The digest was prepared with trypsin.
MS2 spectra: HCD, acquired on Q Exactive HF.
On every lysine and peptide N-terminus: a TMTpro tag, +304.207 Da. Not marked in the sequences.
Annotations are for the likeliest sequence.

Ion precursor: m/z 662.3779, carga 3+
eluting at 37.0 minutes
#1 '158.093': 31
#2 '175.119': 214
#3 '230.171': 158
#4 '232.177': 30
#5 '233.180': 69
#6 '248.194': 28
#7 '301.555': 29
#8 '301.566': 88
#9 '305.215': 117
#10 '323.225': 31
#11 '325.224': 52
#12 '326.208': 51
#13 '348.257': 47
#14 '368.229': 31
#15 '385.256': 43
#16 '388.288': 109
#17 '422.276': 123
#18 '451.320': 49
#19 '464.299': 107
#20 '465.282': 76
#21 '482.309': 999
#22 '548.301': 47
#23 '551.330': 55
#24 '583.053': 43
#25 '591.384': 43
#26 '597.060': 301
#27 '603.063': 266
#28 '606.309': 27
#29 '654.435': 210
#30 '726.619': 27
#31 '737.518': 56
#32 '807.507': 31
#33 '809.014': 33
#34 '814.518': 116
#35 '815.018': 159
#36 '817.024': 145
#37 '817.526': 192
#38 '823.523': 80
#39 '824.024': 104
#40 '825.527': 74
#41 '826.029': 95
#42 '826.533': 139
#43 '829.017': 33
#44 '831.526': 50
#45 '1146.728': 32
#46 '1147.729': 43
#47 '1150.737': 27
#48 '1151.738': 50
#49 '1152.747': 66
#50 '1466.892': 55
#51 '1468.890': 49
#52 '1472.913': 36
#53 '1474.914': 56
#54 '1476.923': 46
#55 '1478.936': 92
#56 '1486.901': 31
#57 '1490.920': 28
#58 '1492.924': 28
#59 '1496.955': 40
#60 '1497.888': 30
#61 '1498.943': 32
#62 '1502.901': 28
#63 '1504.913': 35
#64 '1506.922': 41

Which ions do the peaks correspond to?
mz,ion
175.119,y1
385.256,y3
482.309,y4
737.518,b1
158.093,y1-NH3
368.229,y3-NH3
464.299,y4-H2O
465.282,y4-NH3
551.330,y5-H3PO4
1502.901,b5-H3PO4
305.215,tag ion

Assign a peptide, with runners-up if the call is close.
KS[Phospho]KS[Phospho]PPLR
Probability correct: 0.99
Runners-up: n/a

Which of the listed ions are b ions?
b1.

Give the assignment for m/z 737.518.
Ion b1 is the peak at m/z 737.518: the first residue (K), charge 1+.